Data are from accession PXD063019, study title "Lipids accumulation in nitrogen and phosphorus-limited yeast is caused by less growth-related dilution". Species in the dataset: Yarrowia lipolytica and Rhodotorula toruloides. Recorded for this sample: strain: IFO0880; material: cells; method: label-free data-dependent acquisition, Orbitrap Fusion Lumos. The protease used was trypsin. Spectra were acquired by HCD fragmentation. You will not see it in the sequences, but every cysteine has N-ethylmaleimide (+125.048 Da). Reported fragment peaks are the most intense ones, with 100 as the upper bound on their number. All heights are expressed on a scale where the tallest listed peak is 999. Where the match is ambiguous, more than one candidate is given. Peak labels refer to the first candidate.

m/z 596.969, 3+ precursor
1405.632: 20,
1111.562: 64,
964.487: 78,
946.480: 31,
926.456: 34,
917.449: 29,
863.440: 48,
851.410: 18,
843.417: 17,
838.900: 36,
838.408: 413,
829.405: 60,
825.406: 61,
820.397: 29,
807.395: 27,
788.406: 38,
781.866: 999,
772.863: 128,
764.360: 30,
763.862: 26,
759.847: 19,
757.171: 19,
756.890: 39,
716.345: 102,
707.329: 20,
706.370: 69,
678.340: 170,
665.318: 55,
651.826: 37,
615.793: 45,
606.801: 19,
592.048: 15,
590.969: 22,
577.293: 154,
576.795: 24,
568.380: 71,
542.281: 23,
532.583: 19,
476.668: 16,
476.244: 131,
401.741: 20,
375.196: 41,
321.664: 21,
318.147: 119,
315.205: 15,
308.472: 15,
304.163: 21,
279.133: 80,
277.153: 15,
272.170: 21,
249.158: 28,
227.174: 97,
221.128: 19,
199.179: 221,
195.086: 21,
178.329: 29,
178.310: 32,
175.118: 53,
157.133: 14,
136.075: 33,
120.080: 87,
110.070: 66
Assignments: 120.080 immonium F | 136.075 immonium Y | 175.118 y1 | 199.179 a2 | 227.174 b2 | 304.163 y2 | 375.196 y3 | 476.244 y4 | 577.293 y5 | 590.969 prec-H2O 3+ | 606.801 b10 2+ | 651.826 y11 2+ | 678.340 y6 | 707.329 y12-H2O 2+ | 716.345 y12 2+ | 772.863 y13-H2O 2+ | 781.866 y13 2+ | 807.395 y7-H2O | 825.406 y7 | 829.405 y14-H2O 2+ | 838.408 y14 2+ | 863.440 b7 | 926.456 y8 | 946.480 b8-H2O | 964.487 b8 | 1111.562 b9
ID: ILMERGYTFTTTAER
Confidence in the match: 99%
Share of listed intensity explained: 73% | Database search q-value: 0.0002 | Neutral mass: 1787.885 Da | Order taken from the database: R5-Y7